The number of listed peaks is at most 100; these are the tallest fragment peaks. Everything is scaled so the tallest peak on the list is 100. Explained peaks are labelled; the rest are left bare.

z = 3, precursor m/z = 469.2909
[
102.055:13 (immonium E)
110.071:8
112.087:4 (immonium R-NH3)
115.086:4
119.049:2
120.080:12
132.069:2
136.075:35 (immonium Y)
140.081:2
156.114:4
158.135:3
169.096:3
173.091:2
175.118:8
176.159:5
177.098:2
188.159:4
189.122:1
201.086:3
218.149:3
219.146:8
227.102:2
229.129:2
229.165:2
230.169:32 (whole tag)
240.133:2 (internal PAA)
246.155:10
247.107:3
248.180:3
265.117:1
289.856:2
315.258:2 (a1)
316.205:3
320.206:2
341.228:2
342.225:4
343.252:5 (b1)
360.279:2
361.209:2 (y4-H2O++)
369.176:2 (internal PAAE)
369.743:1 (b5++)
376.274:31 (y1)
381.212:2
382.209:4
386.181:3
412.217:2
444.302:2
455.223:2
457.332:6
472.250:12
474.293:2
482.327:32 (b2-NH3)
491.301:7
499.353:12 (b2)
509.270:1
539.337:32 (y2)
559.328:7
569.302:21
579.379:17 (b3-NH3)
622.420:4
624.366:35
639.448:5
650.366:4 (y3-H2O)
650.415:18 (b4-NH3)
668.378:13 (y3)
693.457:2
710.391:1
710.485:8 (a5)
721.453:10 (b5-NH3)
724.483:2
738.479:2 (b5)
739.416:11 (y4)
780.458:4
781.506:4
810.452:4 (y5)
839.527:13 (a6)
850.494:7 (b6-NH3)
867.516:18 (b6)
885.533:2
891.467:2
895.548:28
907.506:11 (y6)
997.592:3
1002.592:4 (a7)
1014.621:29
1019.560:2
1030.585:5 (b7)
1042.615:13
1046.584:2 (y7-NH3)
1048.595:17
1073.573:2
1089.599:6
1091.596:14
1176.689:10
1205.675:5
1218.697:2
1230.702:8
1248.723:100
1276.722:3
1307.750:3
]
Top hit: (tmt)-LRPAAEYK(tmt) [firm, 99%]
Precursor error: +1.0 ppm; Share of listed intensity explained: 42%; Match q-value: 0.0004; Protein: Coatomer subunit beta' (NEMVEDRAFT_v1g239070, A7RL77); Organism: Nematostella vectensis

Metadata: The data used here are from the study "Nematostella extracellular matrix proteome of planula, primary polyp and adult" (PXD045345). The sample was taken from Nematostella vectensis. Sample details: material: decellularized mesoglea (extracellular matrix). Peptides were generated by digestion with trypsin. What were the spectra measured on? Q Exactive.